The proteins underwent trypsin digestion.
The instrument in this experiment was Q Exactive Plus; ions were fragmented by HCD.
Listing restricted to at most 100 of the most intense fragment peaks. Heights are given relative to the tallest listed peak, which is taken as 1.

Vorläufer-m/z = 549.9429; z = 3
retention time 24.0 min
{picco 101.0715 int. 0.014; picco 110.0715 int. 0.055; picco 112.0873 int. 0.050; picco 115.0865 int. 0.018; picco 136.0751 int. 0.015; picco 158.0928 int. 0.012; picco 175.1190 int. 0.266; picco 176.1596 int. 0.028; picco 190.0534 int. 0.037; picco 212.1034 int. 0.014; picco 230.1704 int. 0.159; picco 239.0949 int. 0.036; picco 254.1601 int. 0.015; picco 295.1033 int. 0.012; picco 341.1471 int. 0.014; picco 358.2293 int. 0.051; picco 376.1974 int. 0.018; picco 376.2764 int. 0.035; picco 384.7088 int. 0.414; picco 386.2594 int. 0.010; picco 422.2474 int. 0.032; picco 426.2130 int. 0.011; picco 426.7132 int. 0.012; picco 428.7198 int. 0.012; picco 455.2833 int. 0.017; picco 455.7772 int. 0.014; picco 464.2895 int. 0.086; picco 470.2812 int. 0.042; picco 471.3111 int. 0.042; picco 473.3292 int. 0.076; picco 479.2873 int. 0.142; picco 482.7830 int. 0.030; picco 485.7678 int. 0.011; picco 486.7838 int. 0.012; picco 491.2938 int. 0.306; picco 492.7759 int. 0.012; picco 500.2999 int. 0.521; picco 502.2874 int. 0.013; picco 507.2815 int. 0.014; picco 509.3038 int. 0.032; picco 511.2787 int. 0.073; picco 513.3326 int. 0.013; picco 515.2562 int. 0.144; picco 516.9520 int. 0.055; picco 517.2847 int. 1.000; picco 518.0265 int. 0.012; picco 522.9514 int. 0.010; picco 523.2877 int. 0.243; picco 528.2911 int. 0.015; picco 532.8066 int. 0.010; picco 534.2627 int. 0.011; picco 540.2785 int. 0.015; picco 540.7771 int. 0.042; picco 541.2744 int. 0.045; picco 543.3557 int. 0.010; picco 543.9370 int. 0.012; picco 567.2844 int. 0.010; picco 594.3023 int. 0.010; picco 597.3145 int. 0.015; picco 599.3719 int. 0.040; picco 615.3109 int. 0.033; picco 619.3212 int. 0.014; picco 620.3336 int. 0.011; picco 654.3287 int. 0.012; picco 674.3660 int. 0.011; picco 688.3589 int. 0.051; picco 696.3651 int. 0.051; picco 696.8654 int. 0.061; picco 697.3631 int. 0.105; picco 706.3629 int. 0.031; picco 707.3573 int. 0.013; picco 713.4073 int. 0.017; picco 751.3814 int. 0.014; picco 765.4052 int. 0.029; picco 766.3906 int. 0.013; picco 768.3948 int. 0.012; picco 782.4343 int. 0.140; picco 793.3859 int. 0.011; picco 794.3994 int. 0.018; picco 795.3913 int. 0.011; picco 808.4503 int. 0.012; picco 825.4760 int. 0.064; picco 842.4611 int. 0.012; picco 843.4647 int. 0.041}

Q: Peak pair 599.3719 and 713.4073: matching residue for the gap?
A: That is a gap of 114.0354, so it matches asparagine (N) (residue mass 114.0429).

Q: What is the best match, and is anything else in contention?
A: (tmt)-QLQNS(ph)PRPGGER, high, 98%

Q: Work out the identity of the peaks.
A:
101.0715  imm. Q
112.0873  imm. R-NH3
158.0928  y1-NH3
175.1190  y1
212.1034  int. PGG
230.1704  intact tag
254.1601  int. PR
341.1471  int. PGGE
358.2293  b1
376.1974  y7-NH3++
384.7088  y7++
471.3111  b2
515.2562  y5
517.2847  prec-H3PO4+++
540.2785  y10-H3PO4++
543.9370  prec-H2O+++
567.2844  b7++
594.3023  int. PRPGGE
599.3719  b3
654.3287  y6-NH3
688.3589  b11-H3PO4++
713.4073  b4
751.3814  y7-NH3
782.4343  b5-H3PO4

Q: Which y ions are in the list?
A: y1, y5 and y7.